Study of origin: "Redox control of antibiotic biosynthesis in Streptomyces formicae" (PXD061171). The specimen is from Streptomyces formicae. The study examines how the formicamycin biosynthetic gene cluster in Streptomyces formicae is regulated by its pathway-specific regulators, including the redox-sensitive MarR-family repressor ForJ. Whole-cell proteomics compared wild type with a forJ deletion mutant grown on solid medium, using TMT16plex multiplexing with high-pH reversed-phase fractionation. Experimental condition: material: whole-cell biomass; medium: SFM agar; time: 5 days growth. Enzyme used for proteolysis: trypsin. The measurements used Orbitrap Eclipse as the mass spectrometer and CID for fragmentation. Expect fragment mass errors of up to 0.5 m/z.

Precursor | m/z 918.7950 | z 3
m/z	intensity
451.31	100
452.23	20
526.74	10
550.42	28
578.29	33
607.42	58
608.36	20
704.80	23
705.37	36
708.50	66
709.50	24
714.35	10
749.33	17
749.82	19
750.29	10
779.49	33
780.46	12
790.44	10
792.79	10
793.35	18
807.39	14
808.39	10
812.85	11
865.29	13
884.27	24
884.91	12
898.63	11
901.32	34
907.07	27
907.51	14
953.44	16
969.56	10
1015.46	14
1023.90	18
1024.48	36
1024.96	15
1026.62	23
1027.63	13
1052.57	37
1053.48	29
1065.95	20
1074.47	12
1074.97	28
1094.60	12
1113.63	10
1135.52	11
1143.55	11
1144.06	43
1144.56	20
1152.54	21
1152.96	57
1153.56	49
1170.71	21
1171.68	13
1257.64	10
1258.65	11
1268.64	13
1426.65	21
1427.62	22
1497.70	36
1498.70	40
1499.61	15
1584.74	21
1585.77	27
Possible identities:
1. [TMTpro]-DGTPDYVTDSAASGSGW[Trp->Kynurenin]ATGVK[TMTpro] (90%)
Modifications: a TMTpro tag on the N-terminus, oxidation to kynurenine on W17 and a TMTpro tag on K22; Chemical formula: C106[13C]14H186N26[15N]4O43; Calculated mass: 2753.3641 Da; Precursor mass error: -0.3 ppm; Intensity explained: 67%; Bond coverage: 17 of 21; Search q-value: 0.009; Protein match: Alkaline phosphatase (KY5_4199c, A0A291QCJ4); Residues: 100-121; Organism: Streptomyces formicae; Neutral mass: 2753.363 Da; Residues the ladder does not order: D1-T3, P4-D5, S10-A11
Peak identities: {"y1": 451.31, "y2": 550.42, "y3": 607.42, "y4": 708.50, "y5": 779.49, "y6": 969.56, "y7": 1026.62, "y8": 1113.63, "y9": 1170.71, "y10": 1257.64, "y16^2+": 901.32, "b3": 578.29, "b5": 790.44, "b6": 953.44, "b7": 1052.57, "b8": 1153.56, "b9": 1268.64, "b11": 1426.65, "b12": 1497.70, "b12^2+": 749.82, "b13": 1584.74, "b18^2+": 1023.90, "b19^2+": 1074.97, "b21^2+": 1152.96, "b8-H2O": 1135.52, "b11-H2O^2+": 704.80, "b21-H2O^2+": 1143.55, "y1 13C": 452.23, "y3 13C": 608.36, "y4 13C": 709.50, "y5 13C": 780.46, "y7 13C": 1027.63, "b7 13C": 1053.48, "y9 13C": 1171.68, "b11 13C": 1427.62, "b12 13C": 1498.70}